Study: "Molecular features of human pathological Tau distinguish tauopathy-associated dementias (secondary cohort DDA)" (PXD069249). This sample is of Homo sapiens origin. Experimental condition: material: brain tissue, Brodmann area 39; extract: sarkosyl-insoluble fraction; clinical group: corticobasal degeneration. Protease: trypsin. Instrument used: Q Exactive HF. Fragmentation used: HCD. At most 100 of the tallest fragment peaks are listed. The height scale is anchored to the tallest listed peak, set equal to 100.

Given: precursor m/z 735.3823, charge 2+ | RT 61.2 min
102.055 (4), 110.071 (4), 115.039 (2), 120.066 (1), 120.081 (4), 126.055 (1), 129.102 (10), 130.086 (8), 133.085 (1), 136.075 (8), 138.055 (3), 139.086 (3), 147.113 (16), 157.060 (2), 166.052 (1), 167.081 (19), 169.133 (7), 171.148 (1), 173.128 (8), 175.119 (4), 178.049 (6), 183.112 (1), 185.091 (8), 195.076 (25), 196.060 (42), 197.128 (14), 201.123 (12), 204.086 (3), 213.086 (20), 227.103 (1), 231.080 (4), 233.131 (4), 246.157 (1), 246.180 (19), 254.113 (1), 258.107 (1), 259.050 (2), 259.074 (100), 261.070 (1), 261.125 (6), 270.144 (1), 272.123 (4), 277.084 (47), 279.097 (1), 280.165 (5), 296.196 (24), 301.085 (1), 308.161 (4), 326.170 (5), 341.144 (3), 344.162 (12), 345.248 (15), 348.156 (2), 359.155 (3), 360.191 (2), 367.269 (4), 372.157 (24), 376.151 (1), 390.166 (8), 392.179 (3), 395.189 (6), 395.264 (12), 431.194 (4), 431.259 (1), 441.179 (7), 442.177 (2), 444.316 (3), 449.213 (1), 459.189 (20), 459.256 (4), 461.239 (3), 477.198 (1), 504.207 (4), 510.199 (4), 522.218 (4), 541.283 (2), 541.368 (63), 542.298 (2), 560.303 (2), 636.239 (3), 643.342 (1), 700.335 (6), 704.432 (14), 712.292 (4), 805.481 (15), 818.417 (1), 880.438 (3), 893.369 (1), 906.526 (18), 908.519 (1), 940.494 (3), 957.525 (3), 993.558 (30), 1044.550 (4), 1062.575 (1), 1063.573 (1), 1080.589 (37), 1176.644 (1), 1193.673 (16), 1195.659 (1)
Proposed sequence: EM(+15.99)LSSTTYPVVVK, 0.99
Modified residues: oxidation on M2
Chemical formula: C65H108N14O22S
Precursor mass error: +1.2 ppm
Matched intensity: 70%
Source protein: Synapsin-1 (SYN1, P17600)
Position in protein: 257-269
Measured neutral mass: 1468.750 Da
Order not shown by the fragments: E1-M2
Peak labels:
y1	147.11
y2	246.18
y3	345.25
y4	444.32
y5	541.37
y6	704.43
y7	805.48
y8	906.53
y9	993.56
y10	1080.59
y11	1193.67
b2	277.08
b3	390.17
b4	477.20
y1-H2O	129.10
y1-NH3	130.09
y10-H2O	1062.58
y11-NH3	1176.64
b2-CH4SO	213.09
b2-H2O	259.07
b3-CH4SO	326.17
b3-H2O	372.16
b4-H2O	459.19
a1	102.06
int. PV-CO	169.13
int. LS-CO	173.13
int. LS-H2O	183.11
int. PV	197.13
int. LS	201.12
int. M(+15.99)L-CO	233.13
int. M(+15.99)L	261.13
int. PVV	296.20
int. M(+15.99)LS	348.16
int. YPV	360.19
int. PVVV	395.26
int. YPVV	459.26
int. TYPV	461.24
imm. Y	136.08
y10-H2O isotope	1063.57